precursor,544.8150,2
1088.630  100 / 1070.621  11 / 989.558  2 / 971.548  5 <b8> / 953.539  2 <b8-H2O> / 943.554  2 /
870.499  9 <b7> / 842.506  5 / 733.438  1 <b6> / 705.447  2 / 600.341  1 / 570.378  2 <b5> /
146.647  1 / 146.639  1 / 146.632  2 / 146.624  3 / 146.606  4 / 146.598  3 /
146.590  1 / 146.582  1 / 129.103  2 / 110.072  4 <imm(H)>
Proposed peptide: RLATKYHTV - fairly confident, 90%
Modified residues: none; Elemental formula: C49H81N15O13; Calculated mass: 1087.6138 Da; Intensity explained: 14%; Backbone bonds with an ion: 4 of 8; Species: Homo sapiens; Measured neutral mass: 1087.615 Da; Order taken from the database: R1-K5

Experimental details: The sample material stems from Homo sapiens. The experiment did not involve protease digestion of the sample. Instrument for these spectra: Orbitrap Fusion.